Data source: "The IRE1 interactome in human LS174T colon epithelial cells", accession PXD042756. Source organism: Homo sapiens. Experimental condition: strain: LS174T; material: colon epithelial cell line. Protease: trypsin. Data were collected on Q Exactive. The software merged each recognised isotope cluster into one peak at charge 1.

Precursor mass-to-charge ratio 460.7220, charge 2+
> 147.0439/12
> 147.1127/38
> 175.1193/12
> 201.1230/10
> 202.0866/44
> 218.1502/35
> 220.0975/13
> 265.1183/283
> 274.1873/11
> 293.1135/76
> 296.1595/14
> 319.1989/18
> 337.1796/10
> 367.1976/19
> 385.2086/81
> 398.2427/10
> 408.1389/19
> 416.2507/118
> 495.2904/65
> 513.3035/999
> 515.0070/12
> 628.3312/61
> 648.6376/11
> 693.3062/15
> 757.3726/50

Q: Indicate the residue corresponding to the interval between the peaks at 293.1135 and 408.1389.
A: Between the peaks lies a gap of 115.0254, matching aspartate (D), for which the residue mass is 115.0269.

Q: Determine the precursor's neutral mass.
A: 919.429 Da [(m/z − 1.00728) × 2].

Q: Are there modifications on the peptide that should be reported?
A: None to report.

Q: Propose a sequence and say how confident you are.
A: YEDPPTAK
Confidence: almost certain, 99%

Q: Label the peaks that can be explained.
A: 513.3035 is y5+; 265.1183 is a2+; 416.2507 is y4+; 293.1135 is b2+; 495.2904 is y5-H2O+; 628.3312 is y6+; 757.3726 is y7+; 147.1127 is y1+; 218.1502 is y2+; 367.1976 is PPTA internal; 408.1389 is b3+; 319.1989 is y3+; 296.1595 is PPT internal; 201.1230 is y2-NH3+; 398.2427 is y4-H2O+